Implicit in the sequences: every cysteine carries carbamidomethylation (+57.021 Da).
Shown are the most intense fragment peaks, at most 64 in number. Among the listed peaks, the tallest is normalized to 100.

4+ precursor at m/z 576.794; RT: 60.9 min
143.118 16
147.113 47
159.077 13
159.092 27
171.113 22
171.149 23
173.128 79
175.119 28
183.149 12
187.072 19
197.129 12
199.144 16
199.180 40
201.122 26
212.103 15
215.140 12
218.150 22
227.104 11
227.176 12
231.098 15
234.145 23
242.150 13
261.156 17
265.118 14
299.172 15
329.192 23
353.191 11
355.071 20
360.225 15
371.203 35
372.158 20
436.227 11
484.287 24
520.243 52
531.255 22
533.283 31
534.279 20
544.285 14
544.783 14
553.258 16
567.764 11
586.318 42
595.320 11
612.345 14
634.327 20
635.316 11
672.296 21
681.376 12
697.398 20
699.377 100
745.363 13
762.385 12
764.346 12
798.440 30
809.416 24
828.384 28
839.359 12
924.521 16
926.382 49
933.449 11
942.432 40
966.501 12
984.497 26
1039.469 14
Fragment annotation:
* 699.377 = y6
* 147.113 = y1
* 371.203 = y3
* 798.440 = y7
* 484.287 = y4
* 234.145 = y2
* 531.255 = b9-H2O(2+)
* 299.172 = internal GLQ
* 231.098 = a2
* 612.345 = y5
* 966.501 = y9-H2O
* 595.320 = y5-NH3
* 436.227 = internal QHGL
* 933.449 = b8-H2O
* 353.191 = y3-H2O
Best match: EEKEQHGLQLQGEVSQLHSK
Confidence in the match: 90%
PTMs: none; Formula: C97H158N30O35; Calculated mass: 2303.1506 Da; Explained intensity: 26%; Bond coverage: 7 of 19; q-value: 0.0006; Species: Rattus norvegicus; Neutral mass: 2303.147 Da; Residues the ladder does not order: E1-E13

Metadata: Taxonomy: Rattus norvegicus. Experimental condition: strain: Sprague-Dawley; material: liver; treatment: none (standard diet alone); dose: 0 mg/kg body weight; medium: standard diet; time: 12 weeks. The protease used was trypsin. Mass spectrometer Q Exactive, fragmentation HCD.